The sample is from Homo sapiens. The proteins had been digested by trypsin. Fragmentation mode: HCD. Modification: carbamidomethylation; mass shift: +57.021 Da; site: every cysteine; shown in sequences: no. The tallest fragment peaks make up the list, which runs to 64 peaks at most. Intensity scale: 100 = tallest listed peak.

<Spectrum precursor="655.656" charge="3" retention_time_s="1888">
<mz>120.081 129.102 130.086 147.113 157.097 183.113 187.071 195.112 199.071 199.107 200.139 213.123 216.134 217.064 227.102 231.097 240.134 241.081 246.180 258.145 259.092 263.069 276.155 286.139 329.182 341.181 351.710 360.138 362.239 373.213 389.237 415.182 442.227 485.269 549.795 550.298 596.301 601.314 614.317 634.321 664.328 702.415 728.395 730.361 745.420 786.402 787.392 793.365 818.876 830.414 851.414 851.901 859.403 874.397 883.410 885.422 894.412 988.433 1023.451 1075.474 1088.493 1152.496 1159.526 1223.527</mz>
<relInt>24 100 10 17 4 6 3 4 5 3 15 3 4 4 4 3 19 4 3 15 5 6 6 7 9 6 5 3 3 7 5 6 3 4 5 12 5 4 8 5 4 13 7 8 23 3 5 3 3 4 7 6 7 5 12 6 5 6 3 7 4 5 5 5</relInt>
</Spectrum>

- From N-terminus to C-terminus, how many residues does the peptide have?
  Number of residues: 17.

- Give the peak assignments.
  147.113 = y1+, 276.155 = y2+, 389.237 = y3+, 664.328 = y5+, 793.365 = y6+, 894.412 = y7+, 1023.451 = y8+, 1152.496 = y9+, 1223.527 = y10+, 818.876 = y14++, 883.410 = y15++, 200.139 = b2+, 329.182 = b3+, 485.269 = b5+, 614.317 = b6+, 129.102 = y1-H2O+, 130.086 = y1-NH3+, 258.145 = y2-H2O+, 851.414 = y15-CH4SO++, 874.397 = y15-H2O++, 183.113 = b2-NH3+, 596.301 = b6-H2O+, 634.321 = precursor-CH4SO+++, 286.139 = EGV internal, 360.138 = EET internal, 415.182 = EGVE internal

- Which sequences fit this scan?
  AKEGVEKAEETEQM[Oxidation]IEK, confident, 99%

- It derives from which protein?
  Synaptic vesicle membrane protein VAT-1 homolog-like (VAT1L, Q9HCJ6), residues 2 to 18.